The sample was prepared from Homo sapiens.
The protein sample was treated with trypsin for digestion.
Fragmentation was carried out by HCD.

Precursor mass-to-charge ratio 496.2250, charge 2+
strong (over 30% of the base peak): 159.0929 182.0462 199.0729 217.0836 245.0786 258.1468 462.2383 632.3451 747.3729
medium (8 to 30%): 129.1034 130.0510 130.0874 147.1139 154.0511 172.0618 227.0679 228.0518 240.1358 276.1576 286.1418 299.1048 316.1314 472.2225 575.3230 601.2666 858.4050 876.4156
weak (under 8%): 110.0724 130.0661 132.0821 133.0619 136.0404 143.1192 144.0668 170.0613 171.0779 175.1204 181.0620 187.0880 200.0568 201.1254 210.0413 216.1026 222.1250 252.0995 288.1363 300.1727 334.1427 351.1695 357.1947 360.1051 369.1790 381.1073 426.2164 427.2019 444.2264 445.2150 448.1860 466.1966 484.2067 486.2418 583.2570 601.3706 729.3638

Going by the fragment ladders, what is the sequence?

For the precursor at m/z 496.2250 in charge state 2+, the neutral mass is 990.435 Da.

Stepping through the y ions from the C-terminus, beginning from water plus a proton (19.018):
y1 147.1139: +128.0961 = K
y2 276.1576: +129.0437 = E
y3 462.2383: +186.0807 = W
y4 575.3230: +113.0847 = L/I
y5 632.3451: +57.0221 = G
y6 747.3729: +115.0278 = D
y7 876.4156: +129.0427 = E
The whole peptide (MH+) lies 115.03 above the last y ion, matching a mass that would fit D

From the N-terminus, the b series, with one proton (1.007) as its origin:
b2 245.0786: +244.0713 = a gap consistent with D + E, or M(+15.99) + P
b3 360.1051: +115.0265 = D

That gives [115.03]EDGLWEK; these steps do not settle the rest. Mass does not tell L from I, so L stands for either.

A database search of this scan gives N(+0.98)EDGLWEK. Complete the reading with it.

N(+0.98) accounts for the 115.03 gap (calc. 115.027).
Total: 990.429 Da calculated, 990.435 Da from the precursor.

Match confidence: 99%
Marked peaks:
mz,ion
129.10,y1-H2O
130.09,y1-NH3
147.11,y1
159.09,imm. W
217.08,a2
227.07,b2-H2O
228.05,b2-NH3
245.08,b2
258.15,y2-H2O
276.16,y2
286.14,int(DGL)
288.14,int(WE-CO)
300.17,int(LW)
316.13,int(WE)
357.19,int(GLW)
360.11,b3
444.23,y3-H2O
445.22,y3-NH3
462.24,y3
472.22,int(DGLW)
486.24,int(GLWE)
575.32,y4
632.35,y5
729.36,y6-H2O
747.37,y6
858.41,y7-H2O
876.42,y7